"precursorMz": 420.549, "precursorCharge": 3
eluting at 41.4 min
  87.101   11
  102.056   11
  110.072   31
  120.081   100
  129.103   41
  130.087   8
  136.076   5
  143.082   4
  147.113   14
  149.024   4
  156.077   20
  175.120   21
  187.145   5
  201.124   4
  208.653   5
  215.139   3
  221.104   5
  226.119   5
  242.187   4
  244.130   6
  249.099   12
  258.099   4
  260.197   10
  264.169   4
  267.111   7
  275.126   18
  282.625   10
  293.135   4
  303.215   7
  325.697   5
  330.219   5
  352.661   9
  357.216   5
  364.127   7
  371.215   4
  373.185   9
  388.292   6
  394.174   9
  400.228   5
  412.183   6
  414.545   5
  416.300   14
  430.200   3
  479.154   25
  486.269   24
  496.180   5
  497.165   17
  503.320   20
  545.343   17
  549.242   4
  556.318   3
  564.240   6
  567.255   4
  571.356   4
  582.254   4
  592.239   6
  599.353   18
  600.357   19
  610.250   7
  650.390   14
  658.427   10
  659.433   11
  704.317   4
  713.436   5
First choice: EHDDIFDKLK
How sure: 90%
Lower-ranked matches: nothing close
Mods: none; Theoretical neutral mass: 1258.6194 Da; Bond coverage: 7 of 9; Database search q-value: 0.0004; Source protein: Dynamin-like GTPase OPA1, mitochondrial (OPA1, O60313); Taxon: Homo sapiens; Precursor neutral mass: 1258.625 Da
What each peak is:
| m/z | ion |
|---|---|
| 102.056 | a1 |
| 110.072 | immonium H |
| 120.081 | immonium F |
| 129.103 | y1-H2O |
| 130.087 | y1-NH3 |
| 147.113 | y1 |
| 242.187 | y2-H2O |
| 244.130 | DK internal |
| 249.099 | b2-H2O |
| 260.197 | y2 |
| 267.111 | b2 |
| 325.697 | y5 2+ |
| 357.216 | DKL internal |
| 364.127 | b3-H2O |
| 388.292 | y3 |
| 414.545 | p-H2O 3+ |
| 479.154 | b4-H2O |
| 497.165 | b4 |
| 503.320 | y4 |
| 582.254 | a5 |
| 592.239 | b5-H2O |
| 610.250 | b5 |
| 650.390 | y5 |

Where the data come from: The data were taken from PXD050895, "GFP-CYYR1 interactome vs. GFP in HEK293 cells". Sample source (organism): Homo sapiens. Protease for the digest: trypsin. The fragmentation method was HCD, and the measurements were made on Q Exactive HF-X.